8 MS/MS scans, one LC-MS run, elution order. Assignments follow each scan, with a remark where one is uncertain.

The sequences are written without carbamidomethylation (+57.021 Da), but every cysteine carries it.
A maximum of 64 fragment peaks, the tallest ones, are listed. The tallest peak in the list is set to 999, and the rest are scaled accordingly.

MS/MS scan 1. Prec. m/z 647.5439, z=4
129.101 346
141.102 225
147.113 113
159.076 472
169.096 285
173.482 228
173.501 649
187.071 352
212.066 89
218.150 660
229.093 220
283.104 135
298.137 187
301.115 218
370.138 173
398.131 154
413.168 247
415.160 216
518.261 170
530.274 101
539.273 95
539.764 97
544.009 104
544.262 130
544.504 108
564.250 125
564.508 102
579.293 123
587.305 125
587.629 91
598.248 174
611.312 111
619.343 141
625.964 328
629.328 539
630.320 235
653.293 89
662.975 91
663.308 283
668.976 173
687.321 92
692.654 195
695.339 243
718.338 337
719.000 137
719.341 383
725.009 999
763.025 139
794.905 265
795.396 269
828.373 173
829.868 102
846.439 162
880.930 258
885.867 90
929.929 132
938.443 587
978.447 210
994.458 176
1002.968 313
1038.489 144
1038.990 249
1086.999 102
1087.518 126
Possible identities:
#1 DANNPAEN(deam)GDAKTDQAQKAEGAGDAK (high)
Peaks accounted for: 129.101 = y1-H2O; 141.102 = int(PA-CO); 147.113 = y1; 159.076 = a2; 169.096 = int(PA); 187.071 = b2; 218.150 = y2; 229.093 = int(NN); 283.104 = b3-H2O; 301.115 = b3; 398.131 = b4-NH3; 413.168 = int(PAEN(deam)); 415.160 = b4; 518.261 = y6; 530.274 = y16^3; 587.305 = y12^2; 587.629 = y18^3; 625.964 = y19^3; 668.976 = y20^3; 692.654 = y21^3; 695.339 = y14^2; 718.338 = y8; 725.009 = y22^3; 763.025 = y23^3; 794.905 = y16^2; 846.439 = y9; 880.930 = y18^2; 929.929 = y19-NH3^2; 938.443 = y19^2; 994.458 = y20-NH3^2; 1002.968 = y20^2; 1038.489 = y21^2; 1038.990 = y21^2+i; 1086.999 = y22^2

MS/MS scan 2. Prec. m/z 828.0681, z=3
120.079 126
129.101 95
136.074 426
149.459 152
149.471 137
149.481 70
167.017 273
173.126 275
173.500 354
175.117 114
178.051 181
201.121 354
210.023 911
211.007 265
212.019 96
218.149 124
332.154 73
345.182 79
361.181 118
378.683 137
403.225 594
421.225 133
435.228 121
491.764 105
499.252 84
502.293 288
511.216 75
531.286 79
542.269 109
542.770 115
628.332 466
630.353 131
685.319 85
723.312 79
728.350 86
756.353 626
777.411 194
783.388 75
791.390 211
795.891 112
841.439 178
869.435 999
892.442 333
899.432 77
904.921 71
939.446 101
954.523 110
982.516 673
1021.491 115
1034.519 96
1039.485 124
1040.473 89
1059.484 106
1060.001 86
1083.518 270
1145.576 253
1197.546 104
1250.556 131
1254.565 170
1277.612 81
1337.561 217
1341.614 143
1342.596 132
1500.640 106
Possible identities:
#1 TSRPENAIIYSN(deam)NEDFQVGQAK (low)
#2 TSRPENAIIYSNN(deam)EDFQVGQAK (low)
Peaks accounted for (best match): 120.079 = Imm-F; 129.101 = y1-H2O; 136.074 = Imm-Y; 201.121 = y2-NH3; 218.149 = y2; 345.182 = b3; 378.683 = b7^2; 403.225 = y4; 435.228 = b8^2; 491.764 = b9^2; 502.293 = y5; 630.353 = y6; 685.319 = b6; 756.353 = b7; 777.411 = y7; 841.439 = a8; 869.435 = b8; 892.442 = y8; 899.432 = y16^2; 954.523 = a9; 982.516 = b9; 1021.491 = y9; 1040.473 = b18^2; 1060.001 = b19-H2O^2; 1145.576 = b10; 1250.556 = y11; 1337.561 = y12; 1500.640 = y13

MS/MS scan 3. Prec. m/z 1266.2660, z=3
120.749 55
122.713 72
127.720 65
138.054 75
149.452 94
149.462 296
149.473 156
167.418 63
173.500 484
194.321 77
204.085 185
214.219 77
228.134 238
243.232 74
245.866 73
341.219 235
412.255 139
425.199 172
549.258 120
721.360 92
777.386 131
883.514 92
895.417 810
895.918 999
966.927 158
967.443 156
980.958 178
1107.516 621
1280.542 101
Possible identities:
#1 LNLAPAASTTSEASGPNPPTEPPSDLTNTENTASEASR as its M+1 isotope (low)
Peaks accounted for: 228.134 = b2; 341.219 = b3; 412.255 = b4; 549.258 = y5; 721.360 = y7; 895.417 = y17^2; 895.918 = y17^2+i; 1107.516 = y21^2

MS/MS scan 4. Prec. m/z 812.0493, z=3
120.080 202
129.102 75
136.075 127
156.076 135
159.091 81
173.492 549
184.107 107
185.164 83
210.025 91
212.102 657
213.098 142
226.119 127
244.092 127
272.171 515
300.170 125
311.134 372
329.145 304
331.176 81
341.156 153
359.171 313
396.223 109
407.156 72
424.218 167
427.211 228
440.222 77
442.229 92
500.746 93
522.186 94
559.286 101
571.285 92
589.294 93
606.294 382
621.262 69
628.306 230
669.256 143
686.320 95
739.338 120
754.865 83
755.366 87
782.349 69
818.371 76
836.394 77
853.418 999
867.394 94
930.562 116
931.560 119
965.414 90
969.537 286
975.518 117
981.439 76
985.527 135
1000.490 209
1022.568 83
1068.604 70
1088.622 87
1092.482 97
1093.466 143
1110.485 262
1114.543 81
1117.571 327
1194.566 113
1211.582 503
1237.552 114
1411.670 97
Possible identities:
#1 EAQIFDYNEIPNFPQSTVQGH (high)
Peaks accounted for: 120.080 = Imm-F; 136.075 = Imm-Y; 156.076 = y1; 212.102 = y4-NH3^2; 213.098 = y2; 226.119 = int(PQ); 244.092 = int(NE); 311.134 = b3-H2O; 329.145 = b3; 341.156 = y3; 359.171 = int(PNF); 407.156 = int(YNE); 424.218 = b4-H2O; 427.211 = y8^2; 440.222 = y4; 442.229 = b4; 500.746 = y9^2; 522.186 = int(DYNE); 571.285 = b5-H2O; 589.294 = b5; 606.294 = y11^2; 628.306 = y6; 686.320 = b6-H2O; 739.338 = y7-NH3; 836.394 = y8-NH3; 853.418 = y8; 867.394 = b7; 981.439 = b8; 1000.490 = y9; 1092.482 = b9-H2O; 1093.466 = b9-NH3; 1110.485 = b9; 1114.543 = y10; 1194.566 = y11-NH3; 1211.582 = y11

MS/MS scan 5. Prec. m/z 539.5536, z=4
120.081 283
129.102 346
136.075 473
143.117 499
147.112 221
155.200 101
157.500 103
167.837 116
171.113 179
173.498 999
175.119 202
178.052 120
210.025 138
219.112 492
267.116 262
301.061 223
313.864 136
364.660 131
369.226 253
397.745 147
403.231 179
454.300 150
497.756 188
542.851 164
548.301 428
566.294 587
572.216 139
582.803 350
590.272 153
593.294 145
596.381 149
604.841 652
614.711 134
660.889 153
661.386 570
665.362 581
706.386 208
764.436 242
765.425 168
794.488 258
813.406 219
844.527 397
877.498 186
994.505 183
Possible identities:
#1 GITSRPEPPSAAILVVYLDR as its M+1 isotope (fairly high)
Peaks accounted for: 136.075 = Imm-Y; 143.117 = a2; 171.113 = b2; 175.119 = y1; 403.231 = y3; 566.294 = y4; 582.803 = b12^2; 665.362 = y5; 764.436 = y6

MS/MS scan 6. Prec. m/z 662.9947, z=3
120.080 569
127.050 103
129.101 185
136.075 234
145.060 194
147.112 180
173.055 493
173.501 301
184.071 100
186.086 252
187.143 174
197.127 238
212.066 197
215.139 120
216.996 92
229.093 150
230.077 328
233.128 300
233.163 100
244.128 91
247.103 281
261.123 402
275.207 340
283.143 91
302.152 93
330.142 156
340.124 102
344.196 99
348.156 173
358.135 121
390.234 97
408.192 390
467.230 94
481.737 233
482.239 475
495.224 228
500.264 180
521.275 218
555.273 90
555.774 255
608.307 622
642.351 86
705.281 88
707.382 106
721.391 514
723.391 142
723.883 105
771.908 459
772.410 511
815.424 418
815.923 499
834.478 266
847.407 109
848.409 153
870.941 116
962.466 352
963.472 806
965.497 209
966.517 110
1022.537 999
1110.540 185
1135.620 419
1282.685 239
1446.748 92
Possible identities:
#1 N(deam)GGQSPYFIGMLISMDKK (high)
Peaks accounted for: 120.080 = Imm-F; 129.101 = y1-H2O; 136.075 = Imm-Y; 145.060 = a2; 147.112 = y1; 173.055 = b2; 186.086 = int(GQ); 212.066 = b3-H2O; 230.077 = b3; 233.128 = int(PY-CO); 244.128 = int(DK); 261.123 = int(PY); 275.207 = y2; 302.152 = int(IGM); 330.142 = a4; 340.124 = b4-H2O; 348.156 = int(SPY); 358.135 = b4; 390.234 = y3; 408.192 = int(PYF); 495.224 = int(SPYF); 521.275 = y4; 608.307 = y5; 705.281 = b7; 721.391 = y6; 771.908 = y13^2; 772.410 = y13^2+i; 815.424 = y14^2; 815.923 = y14^2+i; 834.478 = y7; 870.941 = y15-NH3^2; 1022.537 = y9; 1135.620 = y10; 1282.685 = y11

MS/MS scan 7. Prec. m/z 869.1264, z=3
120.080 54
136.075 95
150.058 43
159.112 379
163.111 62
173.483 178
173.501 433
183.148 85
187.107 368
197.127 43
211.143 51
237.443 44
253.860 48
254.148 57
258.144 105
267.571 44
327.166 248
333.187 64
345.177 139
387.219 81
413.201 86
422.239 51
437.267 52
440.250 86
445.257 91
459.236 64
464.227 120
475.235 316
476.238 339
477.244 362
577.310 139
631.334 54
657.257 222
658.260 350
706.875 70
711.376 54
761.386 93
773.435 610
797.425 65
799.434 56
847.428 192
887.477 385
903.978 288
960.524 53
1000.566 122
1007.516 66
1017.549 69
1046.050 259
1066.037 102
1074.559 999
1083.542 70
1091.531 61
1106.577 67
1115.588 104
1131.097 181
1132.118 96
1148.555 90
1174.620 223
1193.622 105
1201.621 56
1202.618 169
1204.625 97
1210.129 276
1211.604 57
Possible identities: unassigned

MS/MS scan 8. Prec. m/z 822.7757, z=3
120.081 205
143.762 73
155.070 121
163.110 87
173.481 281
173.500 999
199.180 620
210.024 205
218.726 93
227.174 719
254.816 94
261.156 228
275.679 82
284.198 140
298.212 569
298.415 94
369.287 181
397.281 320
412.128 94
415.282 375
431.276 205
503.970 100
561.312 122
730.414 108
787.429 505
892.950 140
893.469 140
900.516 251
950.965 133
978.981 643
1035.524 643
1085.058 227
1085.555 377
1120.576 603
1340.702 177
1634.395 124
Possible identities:
#1 LIAVIGDEDTVTGFLLGGIGELNK with a sodium ion in place of a proton (+21.982 Da); the site is not settled (low)
Peaks accounted for: 120.081 = Imm-F; 199.180 = a2; 227.174 = b2; 261.156 = y2; 284.198 = int(IAV); 298.212 = b3; 369.287 = a4; 397.281 = b4; 730.414 = y7; 787.429 = y8; 892.950 = y17^2; 900.516 = y9; 978.981 = y19^2; 1035.524 = y20^2; 1085.058 = y21^2; 1085.555 = y21^2+i; 1120.576 = y22^2

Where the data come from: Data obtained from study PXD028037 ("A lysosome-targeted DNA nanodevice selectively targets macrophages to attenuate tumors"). Sampled organism(s): Mus musculus. The proteins were cleaved with trypsin. How were the spectra acquired? On Orbitrap Fusion Lumos, using HCD.